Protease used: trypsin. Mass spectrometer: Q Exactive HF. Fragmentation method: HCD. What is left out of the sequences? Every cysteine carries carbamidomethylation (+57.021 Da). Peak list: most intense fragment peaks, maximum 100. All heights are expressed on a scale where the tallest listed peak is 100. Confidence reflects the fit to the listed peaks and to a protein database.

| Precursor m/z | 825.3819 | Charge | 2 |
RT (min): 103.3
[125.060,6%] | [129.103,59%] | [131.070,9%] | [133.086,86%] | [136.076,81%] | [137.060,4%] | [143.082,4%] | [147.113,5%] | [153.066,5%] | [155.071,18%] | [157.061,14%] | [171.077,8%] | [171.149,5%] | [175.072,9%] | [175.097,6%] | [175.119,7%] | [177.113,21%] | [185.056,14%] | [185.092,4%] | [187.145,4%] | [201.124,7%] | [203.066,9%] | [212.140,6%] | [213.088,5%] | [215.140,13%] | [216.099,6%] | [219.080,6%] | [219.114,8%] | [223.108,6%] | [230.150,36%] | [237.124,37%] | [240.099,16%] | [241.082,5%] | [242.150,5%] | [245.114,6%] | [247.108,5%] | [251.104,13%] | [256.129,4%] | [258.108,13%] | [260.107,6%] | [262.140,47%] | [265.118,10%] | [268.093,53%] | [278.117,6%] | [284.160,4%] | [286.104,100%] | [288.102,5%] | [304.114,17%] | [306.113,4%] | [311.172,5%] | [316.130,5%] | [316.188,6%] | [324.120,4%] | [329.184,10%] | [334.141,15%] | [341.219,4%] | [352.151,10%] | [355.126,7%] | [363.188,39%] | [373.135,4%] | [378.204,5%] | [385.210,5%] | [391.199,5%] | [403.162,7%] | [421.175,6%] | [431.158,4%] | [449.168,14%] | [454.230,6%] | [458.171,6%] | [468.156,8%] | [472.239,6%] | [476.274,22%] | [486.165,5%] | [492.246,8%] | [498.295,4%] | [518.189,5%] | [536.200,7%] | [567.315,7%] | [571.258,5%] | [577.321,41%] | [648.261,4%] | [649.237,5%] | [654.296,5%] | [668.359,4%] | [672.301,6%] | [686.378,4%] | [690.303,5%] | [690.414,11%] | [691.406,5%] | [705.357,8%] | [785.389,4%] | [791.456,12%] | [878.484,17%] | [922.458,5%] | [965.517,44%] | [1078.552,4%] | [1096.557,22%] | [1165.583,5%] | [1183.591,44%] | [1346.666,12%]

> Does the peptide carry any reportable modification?
Negative.

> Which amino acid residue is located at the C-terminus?
D (aspartate).

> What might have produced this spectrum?
- DSTYSMSSTLTLTKD [confident, 99%]

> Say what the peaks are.
m/z 136.076: immonium Y
m/z 175.072: a(2)
m/z 185.056: b(2)-H2O
m/z 187.145: internal TL-CO
m/z 203.066: b(2)
m/z 212.140: internal TK-H2O
m/z 215.140: internal TL
m/z 219.080: internal SM
m/z 223.108: internal YS-CO
m/z 230.150: internal TK
m/z 237.124: internal TY-CO
m/z 245.114: y(2)-NH3
m/z 247.108: internal TY-H2O
m/z 251.104: internal YS
m/z 262.140: y(2)
m/z 265.118: internal TY
m/z 286.104: b(3)-H2O
m/z 288.102: internal SMS-H2O
m/z 304.114: b(3)
m/z 306.113: internal SMS
m/z 316.188: internal TLT
m/z 334.141: internal STY-H2O
m/z 352.151: internal STY
m/z 363.188: y(3)
m/z 449.168: b(4)-H2O
m/z 476.274: y(4)
m/z 536.200: b(5)-H2O
m/z 577.321: y(5)
m/z 791.456: y(7)
m/z 878.484: y(8)
m/z 965.517: y(9)
m/z 1078.552: y(10)-H2O
m/z 1096.557: y(10)
m/z 1165.583: y(11)-H2O
m/z 1183.591: y(11)
m/z 1346.666: y(12)

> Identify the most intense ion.
For m/z 286.104, the assignment is b(3)-H2O: the first 3 residues (DST), charge 1+ after loss of water.

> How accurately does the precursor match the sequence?
That is an error of -0.6 ppm, since the calculated m/z is 825.3824.

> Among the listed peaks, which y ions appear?
y2, y3, y4, y5, y7, y8, y9, y10, y11 and y12.